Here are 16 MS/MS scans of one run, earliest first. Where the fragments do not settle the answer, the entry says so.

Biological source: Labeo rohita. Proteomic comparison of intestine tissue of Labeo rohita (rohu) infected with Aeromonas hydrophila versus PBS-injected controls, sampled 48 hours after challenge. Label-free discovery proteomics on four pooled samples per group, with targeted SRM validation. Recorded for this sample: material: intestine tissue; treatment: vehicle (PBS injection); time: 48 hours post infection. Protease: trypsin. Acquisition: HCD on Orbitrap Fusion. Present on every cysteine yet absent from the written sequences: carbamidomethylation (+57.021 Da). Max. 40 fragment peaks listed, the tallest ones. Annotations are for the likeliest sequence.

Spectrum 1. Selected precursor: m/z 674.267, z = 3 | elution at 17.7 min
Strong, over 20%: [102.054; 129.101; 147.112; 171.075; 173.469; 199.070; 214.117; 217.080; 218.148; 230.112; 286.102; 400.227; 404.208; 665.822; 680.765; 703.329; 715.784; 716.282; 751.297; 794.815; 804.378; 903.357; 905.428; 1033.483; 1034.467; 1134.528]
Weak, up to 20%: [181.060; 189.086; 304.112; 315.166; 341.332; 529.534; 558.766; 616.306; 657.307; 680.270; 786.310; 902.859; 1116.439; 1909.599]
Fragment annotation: nothing assigned
Candidate sequences: unassigned

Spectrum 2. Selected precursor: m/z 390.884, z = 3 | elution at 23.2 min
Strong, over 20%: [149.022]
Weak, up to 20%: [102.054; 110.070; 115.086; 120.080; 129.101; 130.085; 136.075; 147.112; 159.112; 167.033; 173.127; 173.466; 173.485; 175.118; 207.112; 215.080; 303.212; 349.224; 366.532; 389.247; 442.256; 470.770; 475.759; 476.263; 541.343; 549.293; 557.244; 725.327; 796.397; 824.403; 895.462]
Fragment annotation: nothing assigned
Candidate sequences: unknown

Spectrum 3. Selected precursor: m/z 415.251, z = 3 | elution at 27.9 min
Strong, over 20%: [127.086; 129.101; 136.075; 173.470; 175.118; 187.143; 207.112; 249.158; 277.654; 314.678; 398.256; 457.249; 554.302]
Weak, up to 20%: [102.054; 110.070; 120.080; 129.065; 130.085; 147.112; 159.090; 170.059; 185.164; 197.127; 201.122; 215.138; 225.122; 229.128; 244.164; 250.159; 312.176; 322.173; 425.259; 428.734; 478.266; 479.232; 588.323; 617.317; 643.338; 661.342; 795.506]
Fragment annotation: nothing assigned
Candidate sequences: not identified

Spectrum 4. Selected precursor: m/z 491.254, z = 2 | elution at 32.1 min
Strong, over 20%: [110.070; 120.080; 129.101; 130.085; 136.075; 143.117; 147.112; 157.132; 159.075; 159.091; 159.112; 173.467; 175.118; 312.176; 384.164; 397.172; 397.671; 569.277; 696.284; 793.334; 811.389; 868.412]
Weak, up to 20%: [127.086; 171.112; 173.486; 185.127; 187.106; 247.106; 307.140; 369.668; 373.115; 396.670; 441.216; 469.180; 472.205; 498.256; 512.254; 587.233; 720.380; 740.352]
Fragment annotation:
110.070 → immonium H
120.080 → immonium F
143.117 → a2
171.112 → b2
175.118 → y1
312.176 → y2
811.389 → y6
868.412 → y7
Candidate sequences:
1. LGSQHFHR 55%

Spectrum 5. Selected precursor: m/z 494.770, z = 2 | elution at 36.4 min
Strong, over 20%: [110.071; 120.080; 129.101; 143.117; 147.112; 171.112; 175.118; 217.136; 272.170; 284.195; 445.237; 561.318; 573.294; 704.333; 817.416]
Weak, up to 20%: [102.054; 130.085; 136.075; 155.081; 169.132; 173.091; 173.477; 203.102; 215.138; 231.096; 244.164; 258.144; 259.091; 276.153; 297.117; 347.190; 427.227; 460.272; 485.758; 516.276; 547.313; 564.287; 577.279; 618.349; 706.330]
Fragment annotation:
102.054 → a1
129.101 → y1-H2O
130.085 → y1-NH3
147.112 → y1
173.091 → a2
258.144 → y2-H2O
276.153 → y2
297.117 → b3-H2O
347.190 → y3
460.272 → y4
485.758 → parent-H2O++
561.318 → y5
Candidate sequences:
1. EANITLAEK 95%
Theoretical neutral mass: 987.5237 Da
Backbone bonds with an ion: 5 of 8
Likely also present: AVIMGAPGSGK, charge 2, m/z 494.27; its peaks: b2 171.112, b3 284.195, y5 445.237, y6 516.276, y7 573.294, y8 704.333, y9 817.416

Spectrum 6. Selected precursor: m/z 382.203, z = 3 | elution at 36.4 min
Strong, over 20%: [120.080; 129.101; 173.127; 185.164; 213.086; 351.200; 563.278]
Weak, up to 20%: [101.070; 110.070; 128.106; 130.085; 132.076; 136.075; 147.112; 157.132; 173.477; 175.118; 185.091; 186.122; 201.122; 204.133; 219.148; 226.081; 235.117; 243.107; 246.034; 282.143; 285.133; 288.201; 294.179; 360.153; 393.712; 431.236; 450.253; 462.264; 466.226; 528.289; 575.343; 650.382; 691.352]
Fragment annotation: nothing assigned
Candidate sequences: none found

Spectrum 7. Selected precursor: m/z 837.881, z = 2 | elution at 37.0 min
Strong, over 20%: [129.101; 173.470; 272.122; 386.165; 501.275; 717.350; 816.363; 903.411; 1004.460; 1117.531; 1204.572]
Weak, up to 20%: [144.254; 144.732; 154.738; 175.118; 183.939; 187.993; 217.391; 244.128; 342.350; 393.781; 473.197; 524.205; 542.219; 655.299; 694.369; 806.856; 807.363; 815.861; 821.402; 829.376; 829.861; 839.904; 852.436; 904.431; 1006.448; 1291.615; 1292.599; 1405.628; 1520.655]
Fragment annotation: nothing assigned
Candidate sequences: no confident match

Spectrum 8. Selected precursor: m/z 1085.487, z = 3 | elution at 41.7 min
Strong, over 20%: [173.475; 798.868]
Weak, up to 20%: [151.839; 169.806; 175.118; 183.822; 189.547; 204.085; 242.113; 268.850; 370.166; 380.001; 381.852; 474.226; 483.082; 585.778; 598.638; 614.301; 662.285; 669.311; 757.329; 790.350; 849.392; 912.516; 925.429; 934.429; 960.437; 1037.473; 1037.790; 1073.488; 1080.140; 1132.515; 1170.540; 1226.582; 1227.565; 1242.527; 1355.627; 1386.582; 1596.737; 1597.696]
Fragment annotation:
175.118 → y1
614.301 → y12++
1132.515 → y23++
1226.582 → y25++
1355.627 → b14
1596.737 → b17
Candidate sequences:
1. GETGQCGLMGLPGPSGPVGDCGPPGRCGAKGDR 40%

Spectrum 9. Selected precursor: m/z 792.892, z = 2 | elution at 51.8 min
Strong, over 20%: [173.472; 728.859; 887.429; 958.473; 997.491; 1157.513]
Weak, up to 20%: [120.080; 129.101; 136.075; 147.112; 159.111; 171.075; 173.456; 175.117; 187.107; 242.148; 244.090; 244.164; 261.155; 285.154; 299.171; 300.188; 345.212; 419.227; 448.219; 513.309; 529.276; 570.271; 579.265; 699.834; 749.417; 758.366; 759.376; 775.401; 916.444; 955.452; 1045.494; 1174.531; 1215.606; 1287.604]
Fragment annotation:
159.111 → a2
175.117 → y1
187.107 → b2
300.188 → b3
513.309 → y4
570.271 → b5-H2O
579.265 → y9++
699.834 → y11++
997.491 → y8
1157.513 → y9
Candidate sequences:
1. SVLQCPEEEPQIR 80%
Likely also present: VAQLEEQLEQENR, charge 2, m/z 793.40; its peaks: b3 299.171, y7 916.444, y9 1174.531, y10 1287.604

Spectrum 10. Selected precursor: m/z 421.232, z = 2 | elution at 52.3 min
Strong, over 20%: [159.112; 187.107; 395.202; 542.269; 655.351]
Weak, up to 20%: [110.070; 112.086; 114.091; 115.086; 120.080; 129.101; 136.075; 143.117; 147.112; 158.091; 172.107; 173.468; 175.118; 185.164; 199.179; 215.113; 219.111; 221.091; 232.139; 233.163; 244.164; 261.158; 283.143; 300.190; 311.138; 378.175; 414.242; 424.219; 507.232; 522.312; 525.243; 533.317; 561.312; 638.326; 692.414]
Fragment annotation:
112.086 → immonium R-NH3
120.080 → immonium F
136.075 → immonium Y
158.091 → y1-NH3
159.112 → a2
175.118 → y1
187.107 → b2
215.113 → y2-NH3
221.091 → int. YG
232.139 → y2
233.163 → int. LF-CO
261.158 → int. LF
283.143 → int. FY-CO
300.190 → b3
311.138 → int. FY
378.175 → y3-NH3
395.202 → y3
424.219 → int. LFY
525.243 → y4-NH3
542.269 → y4
638.326 → y5-NH3
655.351 → y5
Candidate sequences:
1. SVLFYGR 80%

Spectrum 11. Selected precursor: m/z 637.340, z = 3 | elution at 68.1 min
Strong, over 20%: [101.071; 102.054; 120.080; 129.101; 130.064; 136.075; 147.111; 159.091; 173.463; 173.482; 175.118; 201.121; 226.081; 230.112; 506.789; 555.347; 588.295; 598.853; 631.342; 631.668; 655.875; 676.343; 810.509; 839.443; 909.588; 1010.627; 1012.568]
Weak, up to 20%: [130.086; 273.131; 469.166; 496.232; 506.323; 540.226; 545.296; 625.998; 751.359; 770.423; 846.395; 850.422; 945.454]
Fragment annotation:
101.071 → a1
102.054 → immonium E
129.101 → y1-H2O
130.086 → y1-NH3
147.111 → y1
159.091 → immonium W
226.081 → b2-NH3
469.166 → b4-H2O
555.347 → y5
598.853 → y10++
631.342 → parent-H2O+++
631.668 → parent-NH3+++
655.875 → y11++
810.509 → y7
909.588 → y8
1010.627 → y9
Candidate sequences:
1. QNEDINWTVVRPPTLK 90%
Theoretical neutral mass: 1909.0058 Da
Backbone bonds with an ion: 7 of 15

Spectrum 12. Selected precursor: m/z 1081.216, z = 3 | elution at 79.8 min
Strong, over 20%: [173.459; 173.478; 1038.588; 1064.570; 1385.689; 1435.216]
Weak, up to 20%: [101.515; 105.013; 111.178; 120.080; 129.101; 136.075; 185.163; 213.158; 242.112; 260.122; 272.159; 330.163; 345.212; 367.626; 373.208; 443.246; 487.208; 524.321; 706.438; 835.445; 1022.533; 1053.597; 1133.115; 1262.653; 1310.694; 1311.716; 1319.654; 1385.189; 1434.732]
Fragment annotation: nothing assigned
Candidate sequences: unassigned

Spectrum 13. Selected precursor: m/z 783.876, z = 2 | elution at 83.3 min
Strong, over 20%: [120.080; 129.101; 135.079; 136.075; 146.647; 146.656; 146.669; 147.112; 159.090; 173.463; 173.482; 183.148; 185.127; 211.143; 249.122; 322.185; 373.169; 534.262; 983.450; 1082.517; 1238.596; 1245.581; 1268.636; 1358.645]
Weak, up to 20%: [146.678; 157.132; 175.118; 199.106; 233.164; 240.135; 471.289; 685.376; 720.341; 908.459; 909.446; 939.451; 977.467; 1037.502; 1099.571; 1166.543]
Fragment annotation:
120.080 → immonium F
175.118 → y1
322.185 → y2
534.262 → y4
908.459 → y7
1037.502 → y8
1166.543 → y9
1245.581 → b11
Candidate sequences:
1. ESIAEENFLPDFR 85%
Theoretical neutral mass: 1565.7362 Da
Backbone bonds with an ion: 6 of 12

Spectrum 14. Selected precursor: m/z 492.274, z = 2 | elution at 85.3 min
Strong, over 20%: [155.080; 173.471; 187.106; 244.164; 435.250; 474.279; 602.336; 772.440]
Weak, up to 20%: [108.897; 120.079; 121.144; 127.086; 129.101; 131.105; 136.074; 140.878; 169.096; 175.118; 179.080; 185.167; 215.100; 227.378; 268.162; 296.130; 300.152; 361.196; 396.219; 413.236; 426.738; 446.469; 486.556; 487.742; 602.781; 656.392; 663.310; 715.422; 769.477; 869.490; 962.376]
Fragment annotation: nothing assigned
Candidate sequences: no peptide assigned

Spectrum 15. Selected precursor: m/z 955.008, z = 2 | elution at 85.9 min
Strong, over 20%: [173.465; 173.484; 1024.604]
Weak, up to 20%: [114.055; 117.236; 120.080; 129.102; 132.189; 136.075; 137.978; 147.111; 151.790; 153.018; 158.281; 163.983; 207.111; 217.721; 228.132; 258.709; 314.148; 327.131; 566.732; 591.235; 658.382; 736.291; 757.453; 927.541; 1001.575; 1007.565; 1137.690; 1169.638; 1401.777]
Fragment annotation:
129.102 → y1-H2O
136.075 → immonium Y
147.111 → y1
207.111 → a2
228.132 → int. LN
591.235 → b6-H2O
658.382 → y6
757.453 → y7
1024.604 → y10
1137.690 → y11
Candidate sequences:
1. AYDGTTYLPGIVGLNNIK 90%
Theoretical neutral mass: 1907.9993 Da
Backbone bonds with an ion: 5 of 17

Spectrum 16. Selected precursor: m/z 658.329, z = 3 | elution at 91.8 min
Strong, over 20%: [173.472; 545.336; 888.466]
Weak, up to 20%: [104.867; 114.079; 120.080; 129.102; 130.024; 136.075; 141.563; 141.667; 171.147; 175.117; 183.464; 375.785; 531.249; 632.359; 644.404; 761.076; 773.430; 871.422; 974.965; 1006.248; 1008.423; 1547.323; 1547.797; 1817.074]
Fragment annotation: nothing assigned
Candidate sequences: unidentified